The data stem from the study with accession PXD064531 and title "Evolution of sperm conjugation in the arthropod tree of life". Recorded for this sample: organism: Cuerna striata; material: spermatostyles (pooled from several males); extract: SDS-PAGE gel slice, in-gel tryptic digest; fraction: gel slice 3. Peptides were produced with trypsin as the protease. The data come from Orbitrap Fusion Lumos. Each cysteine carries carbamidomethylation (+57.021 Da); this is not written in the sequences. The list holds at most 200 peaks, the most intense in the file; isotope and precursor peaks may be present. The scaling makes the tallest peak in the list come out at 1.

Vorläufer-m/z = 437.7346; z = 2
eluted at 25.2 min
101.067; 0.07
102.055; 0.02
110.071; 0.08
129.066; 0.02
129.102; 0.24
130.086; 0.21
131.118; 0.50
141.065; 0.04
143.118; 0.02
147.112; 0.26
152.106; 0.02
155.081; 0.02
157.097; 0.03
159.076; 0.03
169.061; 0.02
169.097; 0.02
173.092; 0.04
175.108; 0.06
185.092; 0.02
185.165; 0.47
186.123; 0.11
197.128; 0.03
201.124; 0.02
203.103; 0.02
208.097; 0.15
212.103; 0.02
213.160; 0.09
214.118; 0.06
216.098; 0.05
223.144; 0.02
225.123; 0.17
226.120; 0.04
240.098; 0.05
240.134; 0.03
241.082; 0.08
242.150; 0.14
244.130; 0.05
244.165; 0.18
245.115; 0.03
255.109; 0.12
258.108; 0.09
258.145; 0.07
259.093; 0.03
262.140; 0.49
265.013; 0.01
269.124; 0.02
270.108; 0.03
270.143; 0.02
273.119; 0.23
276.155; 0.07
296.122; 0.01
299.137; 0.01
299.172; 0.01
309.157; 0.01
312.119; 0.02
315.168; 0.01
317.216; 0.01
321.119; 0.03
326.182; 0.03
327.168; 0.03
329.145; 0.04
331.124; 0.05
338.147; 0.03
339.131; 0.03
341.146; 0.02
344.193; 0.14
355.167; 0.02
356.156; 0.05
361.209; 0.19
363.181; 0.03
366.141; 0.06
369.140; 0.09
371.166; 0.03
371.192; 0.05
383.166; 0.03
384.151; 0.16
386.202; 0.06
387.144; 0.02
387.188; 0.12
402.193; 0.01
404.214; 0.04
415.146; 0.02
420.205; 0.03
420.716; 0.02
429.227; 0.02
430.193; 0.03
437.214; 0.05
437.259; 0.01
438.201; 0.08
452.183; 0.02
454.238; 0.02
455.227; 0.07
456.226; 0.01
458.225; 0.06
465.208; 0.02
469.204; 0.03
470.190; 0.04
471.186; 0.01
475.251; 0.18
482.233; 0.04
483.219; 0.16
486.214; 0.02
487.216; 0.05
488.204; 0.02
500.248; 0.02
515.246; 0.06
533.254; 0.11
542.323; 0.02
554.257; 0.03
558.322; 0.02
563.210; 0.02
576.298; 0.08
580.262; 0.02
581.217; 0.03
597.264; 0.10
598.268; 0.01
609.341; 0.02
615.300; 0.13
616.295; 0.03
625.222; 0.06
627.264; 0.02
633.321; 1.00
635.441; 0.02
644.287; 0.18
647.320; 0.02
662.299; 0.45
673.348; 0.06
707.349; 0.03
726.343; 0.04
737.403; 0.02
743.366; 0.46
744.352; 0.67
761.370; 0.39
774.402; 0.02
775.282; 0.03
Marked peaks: y1 = 147.112 | y2 = 262.140 | y3 = 361.209 | y4 = 475.251 | y5 = 576.298 | y6 = 633.321 | b2 = 242.150 | b3 = 299.172 | y1-H2O = 129.102 | y1-NH3 = 130.086 | y2-H2O = 244.130 | y2-NH3 = 245.115 | y4-NH3 = 458.225 | y6-NH3 = 616.295 | y7-H2O = 743.366 | y7-NH3 = 744.352 | b2-NH3 = 225.123 | int GT-H2O = 141.065 | int GT = 159.076 | int NV-CO = 186.123 | int NV = 214.118 | int TN = 216.098 | int GTN-H2O = 255.109 | int GTN = 273.119 | int TNV = 315.168 | int NVD = 329.145 | int TNVD = 430.193
Proposed peptide: LQGTNVDK [99%]
Elemental formula: C36H63N11O14
Theoretical neutral mass: 873.4556 Da
Precursor error: -1.1 ppm
Explained intensity: 44%
Cleavages seen: 6 of 7
Protein: Succinate--CoA ligase [ADP-forming] subunit beta, mitochondrial (g.22201, A0A1B6FSU6)
Observed mass: 873.455 Da
Residues the ladder does not order: L1-Q2